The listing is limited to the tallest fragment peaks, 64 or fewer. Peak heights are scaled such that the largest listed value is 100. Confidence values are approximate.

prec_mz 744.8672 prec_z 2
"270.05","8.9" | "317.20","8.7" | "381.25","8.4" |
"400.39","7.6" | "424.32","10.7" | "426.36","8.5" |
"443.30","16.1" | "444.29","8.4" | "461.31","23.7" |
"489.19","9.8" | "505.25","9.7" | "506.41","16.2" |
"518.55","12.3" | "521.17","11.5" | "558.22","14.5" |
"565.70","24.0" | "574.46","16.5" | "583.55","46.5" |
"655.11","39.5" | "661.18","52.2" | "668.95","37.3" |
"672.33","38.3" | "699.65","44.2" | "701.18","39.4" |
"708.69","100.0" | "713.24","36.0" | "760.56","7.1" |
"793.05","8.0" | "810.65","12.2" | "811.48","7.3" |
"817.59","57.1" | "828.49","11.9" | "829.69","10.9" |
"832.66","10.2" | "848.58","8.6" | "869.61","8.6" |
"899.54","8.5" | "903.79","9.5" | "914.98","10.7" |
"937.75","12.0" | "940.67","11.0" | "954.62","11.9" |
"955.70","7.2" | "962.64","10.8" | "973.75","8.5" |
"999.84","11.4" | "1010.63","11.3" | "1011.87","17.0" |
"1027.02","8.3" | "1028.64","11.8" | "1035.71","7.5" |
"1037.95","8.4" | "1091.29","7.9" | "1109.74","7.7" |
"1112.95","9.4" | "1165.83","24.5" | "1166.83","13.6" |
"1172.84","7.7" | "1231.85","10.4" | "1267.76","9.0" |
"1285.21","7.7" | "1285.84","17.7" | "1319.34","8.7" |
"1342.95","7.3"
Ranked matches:
1. YC[Carbamidomethyl]GPGHGVSIGSLGK (0.99)
Mods: carbamidomethylation on C2; Elemental formula: C64H101N19O20S; Monoisotopic mass: 1487.7191 Da; Precursor mass error: +0.5 ppm; Bond coverage: 12 of 14; Measured neutral mass: 1487.720 Da; Cleavage: one end was not made by the enzyme
Assignments: y3 317.20, b3 381.25, y9-H2O^2 400.39, y5-H2O 443.30, y5 461.31, y11^2 506.41, y6 574.46, y13^2 583.55, y7 661.18, b6 672.33, y8 760.56, y9 817.59, b8 828.49, y10 954.62, y10 iso1 955.70, b10-H2O 1010.63, y11 1011.87, b10 1028.64, y13 1165.83, y13 iso1 1166.83, b12 1172.84, b13-H2O 1267.76, b13 1285.84, b14 1342.95

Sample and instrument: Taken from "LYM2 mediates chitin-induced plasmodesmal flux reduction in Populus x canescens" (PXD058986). This one is from Populus tremula x Populus alba. The digestion used trypsin. Measured on LTQ Orbitrap Velos. MS2 resolution: low (0.5 m/z tolerance).